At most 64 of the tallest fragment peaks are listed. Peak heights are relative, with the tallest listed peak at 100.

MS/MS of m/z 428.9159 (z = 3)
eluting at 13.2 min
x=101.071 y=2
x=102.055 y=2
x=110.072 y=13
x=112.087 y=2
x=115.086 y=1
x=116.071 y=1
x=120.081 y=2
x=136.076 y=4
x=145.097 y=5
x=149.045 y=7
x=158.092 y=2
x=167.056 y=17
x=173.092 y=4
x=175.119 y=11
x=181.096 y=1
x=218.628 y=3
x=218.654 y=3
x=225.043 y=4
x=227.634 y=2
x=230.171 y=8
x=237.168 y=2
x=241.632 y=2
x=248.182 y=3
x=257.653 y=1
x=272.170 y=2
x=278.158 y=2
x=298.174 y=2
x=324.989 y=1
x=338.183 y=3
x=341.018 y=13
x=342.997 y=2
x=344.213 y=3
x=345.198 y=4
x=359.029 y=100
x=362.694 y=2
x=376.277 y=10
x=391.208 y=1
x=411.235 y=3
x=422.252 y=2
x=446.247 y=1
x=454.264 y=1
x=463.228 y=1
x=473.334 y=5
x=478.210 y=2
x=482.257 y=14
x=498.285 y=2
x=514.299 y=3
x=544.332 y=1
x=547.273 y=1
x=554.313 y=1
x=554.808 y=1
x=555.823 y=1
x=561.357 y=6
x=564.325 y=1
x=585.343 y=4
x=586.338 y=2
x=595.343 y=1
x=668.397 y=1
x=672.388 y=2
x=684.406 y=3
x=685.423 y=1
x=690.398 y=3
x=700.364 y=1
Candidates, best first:
#1 (tmt)-DHLEGQK(tmt) (confidence 0.99)
Mods: a TMT 6/10/11-plex tag on the N-terminus and a TMT 6/10/11-plex tag on K7; Theoretical neutral mass: 1283.7239 Da; Explained intensity: 24%; Cleavages seen: 6 of 6; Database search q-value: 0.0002; Observed mass: 1283.726 Da; Stretches of unproven order: none
Annotated peaks: b2 at 482.257, immonium H at 110.072, y1 at 376.277, whole tag at 230.171, y3 at 561.357, b1 at 345.198, y4 at 690.398, immonium E at 102.055, immonium Q at 101.071, y4-H2O at 672.388, b2++ at 241.632, b3++ at 298.174, b4++ at 362.694, y3-NH3 at 544.332, b3 at 595.343, a2 at 454.264, b5++ at 391.208

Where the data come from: organism=Rattus norvegicus. Recorded for this sample: material: adenohypophysis; multiplexed conditions: negative control and GnRH (gonadorelin) treated. Cleavage enzyme: trypsin. These are HCD spectra acquired on Q Exactive HF.